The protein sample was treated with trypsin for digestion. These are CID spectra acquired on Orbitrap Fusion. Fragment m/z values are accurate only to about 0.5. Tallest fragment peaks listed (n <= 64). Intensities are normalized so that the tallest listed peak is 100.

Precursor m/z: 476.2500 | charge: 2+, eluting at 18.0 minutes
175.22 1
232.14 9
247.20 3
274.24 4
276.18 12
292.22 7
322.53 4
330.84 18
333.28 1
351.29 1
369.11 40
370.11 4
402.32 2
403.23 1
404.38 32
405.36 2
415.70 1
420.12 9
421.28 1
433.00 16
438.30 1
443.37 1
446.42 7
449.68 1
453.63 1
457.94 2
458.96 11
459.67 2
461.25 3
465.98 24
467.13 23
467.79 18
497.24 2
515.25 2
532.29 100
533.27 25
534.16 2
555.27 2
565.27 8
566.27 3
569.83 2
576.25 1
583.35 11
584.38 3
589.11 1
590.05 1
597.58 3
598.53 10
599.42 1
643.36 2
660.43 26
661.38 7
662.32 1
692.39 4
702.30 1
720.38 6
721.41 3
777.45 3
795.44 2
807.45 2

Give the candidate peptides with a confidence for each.
SGFKYHGR (99%)

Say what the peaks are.
ion	m/z
y2	232.14
b3-H2O	274.24
b3	292.22
y5++	330.84
y3	369.11
y3 isotope	370.11
b4-H2O	402.32
y6++	404.38
b4	420.12
b4 isotope	421.28
y7++	433.00
y4	532.29
y4 isotope	533.27
b5-H2O	565.27
b5	583.35
b5 isotope	584.38
y5	660.43
y5 isotope	661.38
a6	692.39
b6	720.38
b6 isotope	721.41
b7	777.45
y6	807.45

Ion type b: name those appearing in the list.
b3, b4, b5, b6 and b7.

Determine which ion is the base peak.
m/z 532.29 corresponds to y4, i.e. the last 4 residues (YHGR), charge 1+.